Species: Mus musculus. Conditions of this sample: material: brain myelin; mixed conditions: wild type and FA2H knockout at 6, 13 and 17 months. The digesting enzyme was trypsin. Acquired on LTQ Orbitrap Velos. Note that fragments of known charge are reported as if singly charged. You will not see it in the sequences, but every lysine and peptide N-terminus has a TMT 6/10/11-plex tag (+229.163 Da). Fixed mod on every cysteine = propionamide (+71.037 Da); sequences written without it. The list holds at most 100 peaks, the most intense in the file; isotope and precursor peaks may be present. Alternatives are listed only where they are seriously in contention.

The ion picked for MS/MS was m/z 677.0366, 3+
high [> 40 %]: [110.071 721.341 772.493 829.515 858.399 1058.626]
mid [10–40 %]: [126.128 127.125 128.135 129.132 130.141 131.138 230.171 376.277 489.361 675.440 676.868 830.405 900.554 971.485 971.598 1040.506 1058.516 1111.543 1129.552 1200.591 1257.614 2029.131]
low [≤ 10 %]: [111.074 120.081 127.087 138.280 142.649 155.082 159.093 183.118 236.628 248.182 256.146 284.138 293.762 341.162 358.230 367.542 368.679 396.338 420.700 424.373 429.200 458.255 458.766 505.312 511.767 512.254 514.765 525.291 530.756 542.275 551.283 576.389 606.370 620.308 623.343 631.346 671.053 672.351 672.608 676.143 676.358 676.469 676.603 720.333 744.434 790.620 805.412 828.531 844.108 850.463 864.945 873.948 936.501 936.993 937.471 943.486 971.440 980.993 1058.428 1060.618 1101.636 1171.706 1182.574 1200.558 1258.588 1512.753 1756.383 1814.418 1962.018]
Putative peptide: CTTDHISAAGPWLK
Posterior probability: 99%
Protein match: Aconitate hydratase, mitochondrial (Aco2, Q99KI0) | Residues: 592-605 | Species: Mus musculus | Order not fixed by the main ion series: C1-D4, P11-W12
Interpreted peaks: 110.071: imm(H) | 111.074: imm(H) isotope | 126.128: tag reporter | 127.087: internal GP-CO | 127.125: tag reporter | 128.135: tag reporter | 129.132: tag reporter | 130.141: tag reporter | 131.138: tag reporter | 155.082: internal GP | 159.093: imm(W) | 230.171: tag ion | 256.146: internal PW-CO | 284.138: internal PW | 341.162: internal GPW | 376.277: y1 | 420.700: b5-H2O^2 | 489.361: y2 | 620.308: b10-H2O^2 | 721.341: b4 | 772.493: y4 | 829.515: y5 | 830.405: a5 | 858.399: b5 | 900.554: y6 | 943.486: a6 | 971.485: b6 | 971.598: y7 | 1040.506: b7-H2O | 1058.516: b7 | 1058.626: y8 | 1111.543: b8-H2O | 1129.552: b8 | 1171.706: y9 | 1182.574: b9-H2O | 1200.591: b9 | 1257.614: b10